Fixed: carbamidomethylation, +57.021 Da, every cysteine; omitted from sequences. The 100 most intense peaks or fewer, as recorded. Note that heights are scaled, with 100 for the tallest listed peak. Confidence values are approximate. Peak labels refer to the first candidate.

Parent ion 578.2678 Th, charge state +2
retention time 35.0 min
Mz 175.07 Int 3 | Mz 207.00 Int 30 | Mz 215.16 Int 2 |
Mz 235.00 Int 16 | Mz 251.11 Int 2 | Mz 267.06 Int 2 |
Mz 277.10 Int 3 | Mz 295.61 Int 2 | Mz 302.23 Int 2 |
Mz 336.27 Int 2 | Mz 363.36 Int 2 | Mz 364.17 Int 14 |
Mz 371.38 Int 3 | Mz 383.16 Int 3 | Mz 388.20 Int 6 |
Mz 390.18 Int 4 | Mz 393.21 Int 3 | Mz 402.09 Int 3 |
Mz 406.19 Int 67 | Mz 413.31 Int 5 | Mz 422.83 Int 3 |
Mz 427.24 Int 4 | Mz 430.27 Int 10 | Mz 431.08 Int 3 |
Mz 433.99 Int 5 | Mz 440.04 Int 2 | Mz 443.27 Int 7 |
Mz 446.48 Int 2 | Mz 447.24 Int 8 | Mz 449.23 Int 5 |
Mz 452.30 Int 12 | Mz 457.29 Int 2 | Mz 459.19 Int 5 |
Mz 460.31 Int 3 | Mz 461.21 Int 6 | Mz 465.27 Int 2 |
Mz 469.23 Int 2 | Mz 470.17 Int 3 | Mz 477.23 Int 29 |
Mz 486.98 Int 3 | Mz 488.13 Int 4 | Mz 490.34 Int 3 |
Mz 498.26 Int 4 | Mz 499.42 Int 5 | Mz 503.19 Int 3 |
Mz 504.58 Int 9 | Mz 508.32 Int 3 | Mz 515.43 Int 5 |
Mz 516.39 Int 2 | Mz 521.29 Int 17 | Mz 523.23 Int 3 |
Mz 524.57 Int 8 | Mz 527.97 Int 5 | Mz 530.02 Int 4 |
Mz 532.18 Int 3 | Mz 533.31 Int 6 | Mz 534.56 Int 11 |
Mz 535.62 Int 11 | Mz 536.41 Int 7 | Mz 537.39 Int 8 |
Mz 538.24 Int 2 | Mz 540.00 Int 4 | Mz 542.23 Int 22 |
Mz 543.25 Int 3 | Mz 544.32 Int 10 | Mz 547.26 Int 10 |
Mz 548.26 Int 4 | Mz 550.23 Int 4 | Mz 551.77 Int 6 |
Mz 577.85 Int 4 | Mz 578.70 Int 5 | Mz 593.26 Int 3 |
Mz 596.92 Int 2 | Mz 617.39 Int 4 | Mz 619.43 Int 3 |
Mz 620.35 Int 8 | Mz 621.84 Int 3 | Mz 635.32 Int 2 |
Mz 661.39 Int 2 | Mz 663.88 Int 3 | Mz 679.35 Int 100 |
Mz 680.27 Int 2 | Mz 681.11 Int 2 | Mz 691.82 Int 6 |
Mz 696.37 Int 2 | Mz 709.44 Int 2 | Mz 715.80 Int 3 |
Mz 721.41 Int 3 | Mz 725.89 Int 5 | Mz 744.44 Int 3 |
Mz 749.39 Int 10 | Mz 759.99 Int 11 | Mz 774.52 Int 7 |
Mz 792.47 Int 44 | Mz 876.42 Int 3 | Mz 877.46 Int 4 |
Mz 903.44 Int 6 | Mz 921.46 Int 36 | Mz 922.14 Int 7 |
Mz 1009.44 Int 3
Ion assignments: 175.07 y1, 207.00 a2, 235.00 b2, 336.27 a3, 364.17 b3, 406.19 y4, 449.23 a4, 452.30 y9-H2O^2, 459.19 b4-H2O, 477.23 b4, 521.29 y5, 617.39 b6-H2O, 635.32 b6, 679.35 y7, 680.27 y7 isotope, 792.47 y8, 876.42 b9-H2O, 903.44 y9-H2O, 921.46 y9
Rank 1: SFELTGDGSSR [0.98]
Modifications: none
Calculated mass: 1154.5204 Da
Error: +0.6 ppm
Protein: Coiled-coil domain containing 92 (Ccdc92, A0ABK0LGU1)
Position in protein: 53-63
Organism: Rattus norvegicus
Observed mass: 1154.521 Da

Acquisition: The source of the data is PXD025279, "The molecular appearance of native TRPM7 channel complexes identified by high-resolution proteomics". The digestion used trypsin. The mass spectrometer was LTQ Orbitrap Elite. MS2 resolution: low (0.5 m/z tolerance).